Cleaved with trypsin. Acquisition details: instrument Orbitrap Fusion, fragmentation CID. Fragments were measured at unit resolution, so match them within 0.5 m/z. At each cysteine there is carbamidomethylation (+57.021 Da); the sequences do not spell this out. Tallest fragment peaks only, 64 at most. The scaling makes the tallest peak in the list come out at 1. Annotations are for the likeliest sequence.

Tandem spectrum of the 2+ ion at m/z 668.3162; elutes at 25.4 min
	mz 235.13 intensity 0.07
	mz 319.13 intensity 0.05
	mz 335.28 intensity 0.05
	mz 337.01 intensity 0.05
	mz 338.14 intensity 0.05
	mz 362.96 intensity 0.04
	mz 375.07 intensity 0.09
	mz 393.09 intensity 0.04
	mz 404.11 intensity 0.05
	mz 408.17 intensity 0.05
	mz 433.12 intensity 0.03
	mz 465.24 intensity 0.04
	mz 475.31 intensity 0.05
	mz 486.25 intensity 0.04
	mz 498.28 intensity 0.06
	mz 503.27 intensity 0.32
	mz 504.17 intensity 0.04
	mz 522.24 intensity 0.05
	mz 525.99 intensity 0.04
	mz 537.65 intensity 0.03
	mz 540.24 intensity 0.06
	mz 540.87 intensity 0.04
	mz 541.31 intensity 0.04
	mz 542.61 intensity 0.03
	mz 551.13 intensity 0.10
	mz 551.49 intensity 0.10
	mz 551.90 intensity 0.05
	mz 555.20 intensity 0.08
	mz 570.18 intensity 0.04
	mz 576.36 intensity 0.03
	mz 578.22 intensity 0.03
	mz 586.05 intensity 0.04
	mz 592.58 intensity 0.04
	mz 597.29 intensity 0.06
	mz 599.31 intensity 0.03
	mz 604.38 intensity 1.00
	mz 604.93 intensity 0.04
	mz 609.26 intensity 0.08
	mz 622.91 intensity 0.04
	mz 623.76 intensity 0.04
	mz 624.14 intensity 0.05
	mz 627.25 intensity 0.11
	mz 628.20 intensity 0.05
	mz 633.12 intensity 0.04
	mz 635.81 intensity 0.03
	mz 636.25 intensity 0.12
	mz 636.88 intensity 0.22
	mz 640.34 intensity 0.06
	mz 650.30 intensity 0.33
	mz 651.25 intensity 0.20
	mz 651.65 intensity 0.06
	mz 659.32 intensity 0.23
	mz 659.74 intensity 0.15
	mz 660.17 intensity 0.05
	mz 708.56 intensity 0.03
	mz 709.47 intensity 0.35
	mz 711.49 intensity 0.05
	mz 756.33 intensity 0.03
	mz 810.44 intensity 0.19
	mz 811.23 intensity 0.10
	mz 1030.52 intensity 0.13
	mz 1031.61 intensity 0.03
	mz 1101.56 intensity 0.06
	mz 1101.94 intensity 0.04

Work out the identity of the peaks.
541.31 = y5 | 709.47 = y7 | 810.44 = y8 | 1030.52 = y10 | 1101.56 = y11 | 551.13 = y11++ | 235.13 = b2 | 627.25 = b6 | 609.26 = b6-H2O | 335.28 = a4 | 498.28 = a5 | 599.31 = a6 | 659.32 = p-H2O++ | 628.20 = b6 iso1 | 1031.61 = y10 iso1

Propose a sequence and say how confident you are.
YAAGYTPAAGEHK
Confidence: 0.99

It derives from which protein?
Alpha-galactosidase (AB1Y20_019588, A0AB34JRG3), residues 409 to 421.

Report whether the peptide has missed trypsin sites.
There are none.

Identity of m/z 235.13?
For m/z 235.13, the assignment is b2: the first 2 residues (YA), charge 1+.